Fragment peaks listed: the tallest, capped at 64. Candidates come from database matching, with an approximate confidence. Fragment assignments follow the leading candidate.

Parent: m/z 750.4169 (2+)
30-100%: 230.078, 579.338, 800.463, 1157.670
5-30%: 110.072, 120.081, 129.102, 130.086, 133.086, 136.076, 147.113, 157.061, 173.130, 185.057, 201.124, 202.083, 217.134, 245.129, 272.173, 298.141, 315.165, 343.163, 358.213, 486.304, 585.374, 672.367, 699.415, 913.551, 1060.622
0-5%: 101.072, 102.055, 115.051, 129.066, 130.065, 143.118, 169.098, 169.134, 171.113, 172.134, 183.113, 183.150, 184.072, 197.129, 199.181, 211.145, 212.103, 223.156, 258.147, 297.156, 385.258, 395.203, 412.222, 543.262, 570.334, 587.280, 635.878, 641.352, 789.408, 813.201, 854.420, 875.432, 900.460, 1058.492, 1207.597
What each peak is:
120.081  imm(F)
173.130  int(VT-CO)
183.113  int(VT-H2O)
183.150  int(LP-CO)
201.124  int(VT)
202.083  a2+
211.145  int(LP)
217.134  int(PF-CO)
230.078  b2+
245.129  int(PF)
272.173  y2+
315.165  a3+
343.163  b3+
358.213  int(LPF)
385.258  y3+
486.304  y4+
570.334  y10-H2O++
579.338  y10++
585.374  y5+
587.280  b5+
635.878  y11++
699.415  y6+
800.463  y7+
913.551  y8+
1060.622  y9+
1157.670  y10+
Candidate peptides:
1. NN[Deamidated]LPFLTNVTLPR: medium
2. N[Deamidated]NLPFLTNVTLPR: very low
Protein's organism: Homo sapiens; Neutral mass: 1498.819 Da

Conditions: This one is from Homo sapiens. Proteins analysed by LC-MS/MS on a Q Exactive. Experimental condition: method: Q Exactive, LC-MS/MS. Proteins were cut into peptides with trypsin. MS/MS fragmentation: HCD.